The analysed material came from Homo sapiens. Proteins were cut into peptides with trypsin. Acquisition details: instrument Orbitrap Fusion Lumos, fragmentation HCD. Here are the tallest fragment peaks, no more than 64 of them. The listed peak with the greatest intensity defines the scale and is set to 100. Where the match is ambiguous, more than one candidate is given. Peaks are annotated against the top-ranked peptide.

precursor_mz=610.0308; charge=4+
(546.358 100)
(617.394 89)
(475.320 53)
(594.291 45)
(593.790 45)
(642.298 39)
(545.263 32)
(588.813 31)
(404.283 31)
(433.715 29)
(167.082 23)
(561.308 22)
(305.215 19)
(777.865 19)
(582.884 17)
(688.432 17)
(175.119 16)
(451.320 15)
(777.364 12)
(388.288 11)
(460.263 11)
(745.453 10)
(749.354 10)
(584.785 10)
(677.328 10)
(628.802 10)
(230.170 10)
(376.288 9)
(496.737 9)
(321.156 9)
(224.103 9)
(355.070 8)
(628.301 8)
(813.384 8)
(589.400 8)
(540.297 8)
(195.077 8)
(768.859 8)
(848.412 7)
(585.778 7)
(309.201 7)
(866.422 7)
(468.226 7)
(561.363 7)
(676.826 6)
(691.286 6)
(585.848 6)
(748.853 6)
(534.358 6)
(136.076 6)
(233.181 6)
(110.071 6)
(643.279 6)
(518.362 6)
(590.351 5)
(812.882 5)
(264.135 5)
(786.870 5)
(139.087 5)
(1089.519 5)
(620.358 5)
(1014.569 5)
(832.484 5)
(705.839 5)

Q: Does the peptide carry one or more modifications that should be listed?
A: Yes. Present: a TMTpro tag on the N-terminus, phosphorylation on S10 and phosphorylation on S14.

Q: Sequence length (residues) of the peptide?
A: 21 residues.

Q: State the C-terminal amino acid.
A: That is arginine (R).

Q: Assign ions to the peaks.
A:
546.358	b3
617.394	b4
475.320	b2
594.291	y11-98(2+) M+1
593.790	y11-98(2+)
545.263	y10-98(2+)
404.283	b1
433.715	y7(2+)
305.215	intact tag
688.432	b5
175.119	y1
460.263	y3
745.453	b6
376.288	a1
496.737	y9-98(2+)
589.400	a4
848.412	y7-18
866.422	y7
468.226	y8-98(2+)
110.071	imm. H
518.362	a3
1089.519	y10-98
832.484	b7

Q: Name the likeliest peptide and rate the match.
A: [+304.2071]-VAAAAGSGPS[+79.9663]PPGS[+79.9663]PGHDRER - 0.95

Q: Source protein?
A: Phosphatidylinositol 4-kinase type 2-alpha (PI4K2A, Q9BTU6), residues 38 to 58.

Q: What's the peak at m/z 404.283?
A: Identity of m/z 404.283: b1 - the first residue (V), charge 1+.

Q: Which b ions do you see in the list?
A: b1, b2, b3, b4, b5, b6 and b7.